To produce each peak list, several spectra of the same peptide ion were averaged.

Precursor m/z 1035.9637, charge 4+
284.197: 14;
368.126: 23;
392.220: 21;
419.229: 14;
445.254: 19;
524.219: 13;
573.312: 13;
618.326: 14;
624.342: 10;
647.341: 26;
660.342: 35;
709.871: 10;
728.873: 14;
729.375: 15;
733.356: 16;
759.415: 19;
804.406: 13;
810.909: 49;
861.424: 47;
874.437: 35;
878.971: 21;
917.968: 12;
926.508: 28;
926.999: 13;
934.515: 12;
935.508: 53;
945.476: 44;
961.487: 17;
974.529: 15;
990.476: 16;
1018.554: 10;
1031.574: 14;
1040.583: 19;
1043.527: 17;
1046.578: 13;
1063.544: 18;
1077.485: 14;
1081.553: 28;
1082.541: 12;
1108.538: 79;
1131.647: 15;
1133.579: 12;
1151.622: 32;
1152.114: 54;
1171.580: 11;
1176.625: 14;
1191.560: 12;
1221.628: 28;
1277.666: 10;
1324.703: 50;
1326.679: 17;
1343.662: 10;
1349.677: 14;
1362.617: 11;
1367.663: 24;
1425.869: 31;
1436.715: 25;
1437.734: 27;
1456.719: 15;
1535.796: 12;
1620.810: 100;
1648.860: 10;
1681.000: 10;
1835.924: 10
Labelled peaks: 419.229 = y4; 618.326 = y6; 733.356 = y7; 804.406 = y8; 861.424 = b8; 974.529 = b9; 990.476 = y10; 1077.485 = y11; 1176.625 = b11; 1191.560 = y12; 1362.617 = y14
Peptide: LGFKGETQIN(deam)SDLTGYGQWEYN(deam)FQGNNSEGADAQTGNK - medium / LGFKGETQIN(deam)SDLTGYGQWEYNFQGN(deam)NSEGADAQTGNK - very low / LGFKGETQINSDLTGYGQWEYN(deam)FQGN(deam)NSEGADAQTGNK - very low
Source protein: Outer membrane porin F (ompF, P02931)
Residues: 65-102

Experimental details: This one is from Escherichia coli. Precursor fragmentation: HCD.